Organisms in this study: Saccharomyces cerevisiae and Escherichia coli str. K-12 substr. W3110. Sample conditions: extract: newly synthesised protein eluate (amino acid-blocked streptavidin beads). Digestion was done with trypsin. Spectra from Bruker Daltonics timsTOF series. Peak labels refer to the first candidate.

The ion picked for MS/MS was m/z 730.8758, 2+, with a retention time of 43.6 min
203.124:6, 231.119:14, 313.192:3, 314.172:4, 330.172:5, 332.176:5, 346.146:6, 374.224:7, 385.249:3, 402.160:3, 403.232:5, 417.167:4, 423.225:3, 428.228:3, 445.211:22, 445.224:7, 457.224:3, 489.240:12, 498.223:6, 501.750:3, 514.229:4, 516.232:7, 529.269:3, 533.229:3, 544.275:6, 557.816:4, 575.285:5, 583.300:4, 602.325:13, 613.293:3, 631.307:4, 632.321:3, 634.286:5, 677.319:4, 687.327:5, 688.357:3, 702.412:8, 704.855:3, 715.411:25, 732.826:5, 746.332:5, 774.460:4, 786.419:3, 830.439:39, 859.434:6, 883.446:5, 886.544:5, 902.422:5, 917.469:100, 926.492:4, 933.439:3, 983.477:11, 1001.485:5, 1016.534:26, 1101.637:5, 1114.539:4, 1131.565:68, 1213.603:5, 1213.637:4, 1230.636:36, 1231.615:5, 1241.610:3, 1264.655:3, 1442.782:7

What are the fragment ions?
y(4) = 489.240, y(5) = 602.325, y(6) = 715.411, y(7) = 830.439, y(8) = 917.469, y(9) = 1016.534, y(10) = 1131.565, y(11) = 1230.636, b(2) = 231.119, b(4) = 445.211, b(5) = 544.275, b(6) = 631.307, b(7) = 746.332, b(8) = 859.434, y(10)-17 = 1114.539, y(11)-17 = 1213.603, b(6)-18 = 613.293, a(2) = 203.124, internal VVD = 314.172

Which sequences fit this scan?
MVVDVSDLLDQAR [99%]

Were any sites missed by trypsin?
Missed sites: 0.

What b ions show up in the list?
b2, b4, b5, b6, b7 and b8.

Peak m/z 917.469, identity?
The peak at m/z 917.469 is assigned to y(8), which represents the last 8 residues (SDLLDQAR), charge 1+.

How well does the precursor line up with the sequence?
Against the calculated m/z of 730.8743, the error is +2.0 ppm.